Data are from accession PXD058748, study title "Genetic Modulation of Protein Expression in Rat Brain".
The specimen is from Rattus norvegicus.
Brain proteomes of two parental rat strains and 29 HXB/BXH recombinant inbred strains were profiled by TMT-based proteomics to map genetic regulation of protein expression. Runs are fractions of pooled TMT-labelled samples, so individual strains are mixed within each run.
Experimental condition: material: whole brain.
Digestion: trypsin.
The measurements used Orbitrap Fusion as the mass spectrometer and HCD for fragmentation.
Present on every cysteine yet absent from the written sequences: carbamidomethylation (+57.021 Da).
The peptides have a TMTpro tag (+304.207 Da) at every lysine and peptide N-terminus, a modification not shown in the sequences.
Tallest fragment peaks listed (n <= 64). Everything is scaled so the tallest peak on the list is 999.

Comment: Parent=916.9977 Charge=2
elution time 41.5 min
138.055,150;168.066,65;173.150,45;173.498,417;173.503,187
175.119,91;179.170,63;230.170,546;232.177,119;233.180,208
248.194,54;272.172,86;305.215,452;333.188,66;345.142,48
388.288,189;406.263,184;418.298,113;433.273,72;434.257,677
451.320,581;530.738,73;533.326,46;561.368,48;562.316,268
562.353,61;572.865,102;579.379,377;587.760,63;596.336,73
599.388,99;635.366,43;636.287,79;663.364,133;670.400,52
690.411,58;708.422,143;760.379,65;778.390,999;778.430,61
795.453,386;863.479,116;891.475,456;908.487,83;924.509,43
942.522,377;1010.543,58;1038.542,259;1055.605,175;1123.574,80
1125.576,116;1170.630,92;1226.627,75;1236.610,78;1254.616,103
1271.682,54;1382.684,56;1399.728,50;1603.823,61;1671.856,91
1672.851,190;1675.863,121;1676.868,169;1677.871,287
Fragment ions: 451.320 = y1 +K, 579.379 = y2 +Q, 708.422 = y3 +E, 795.453 = y4 +S, 942.522 = y5 +F, 1055.605 = y6 +I, 1170.630 = y7 +D, 1271.682 = y8 +T, 1399.728 = y9 +Q, 434.257 = b1 +E, 562.316 = b2 +Q, 663.364 = b3 +T, 778.390 = b4 +D, 891.475 = b5 +I, 1038.542 = b6 +F, 1125.576 = b7 +S, 1254.616 = b8 +E, 1382.684 = b9 +Q, 561.368 = y2-H2O, 562.353 = y2-NH3, 690.411 = y3-H2O, 778.430 = y4-NH3, 924.509 = y5-H2O, 760.379 = b4-H2O, 1236.610 = b8-H2O, 406.263 = a1, 635.366 = a3, 863.479 = a5, 1010.543 = a6, 1226.627 = a8, 908.487 = p-NH3++, 345.142 = int(QTD), 305.215 = cleaved tag
Call: EQTDIFSEQK
Probability correct: 0.99
Mods: only the fixed ones | Precursor mass error: -0.2 ppm | Explained intensity: 63% | Cleavages seen: 9 of 9 | Protein match: Protein Mdm4 (Mdm4, Q5XIN1) | Precursor neutral mass: 1831.981 Da | Order not fixed by the main ion series: none